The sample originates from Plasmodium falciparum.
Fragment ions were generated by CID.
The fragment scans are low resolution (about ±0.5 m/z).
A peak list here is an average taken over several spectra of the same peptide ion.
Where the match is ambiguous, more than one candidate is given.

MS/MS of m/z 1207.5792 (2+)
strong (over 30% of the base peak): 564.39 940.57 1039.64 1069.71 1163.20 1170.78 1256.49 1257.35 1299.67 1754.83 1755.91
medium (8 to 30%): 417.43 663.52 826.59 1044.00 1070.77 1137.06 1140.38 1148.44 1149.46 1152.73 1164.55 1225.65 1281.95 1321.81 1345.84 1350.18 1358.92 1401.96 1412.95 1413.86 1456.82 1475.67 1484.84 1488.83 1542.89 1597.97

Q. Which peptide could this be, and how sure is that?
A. ITITSGSPDSDDWVNYVFELR
Posterior probability: 0.99

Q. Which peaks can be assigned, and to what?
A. y(3) +ELR 417.43 | y(4) +F 564.39 | y(5) +V 663.52 | y(6) +Y 826.59 | y(7) +N 940.57 | y(8) +V 1039.64 | y(9) +W 1225.65 | y(12) +SDD 1542.89 | y(14) +PD 1754.83 | y(18)++ 1044.00 | b(14)-H2O 1456.82 | y(14) isotope 1755.91

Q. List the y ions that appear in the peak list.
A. y3, y4, y5, y6, y7, y8, y9, y12, y14 and y18.

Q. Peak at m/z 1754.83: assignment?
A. You are looking at y(14) at m/z 1754.83, which corresponds to the last 14 residues (PDSDDWVNYVFELR), charge 1+.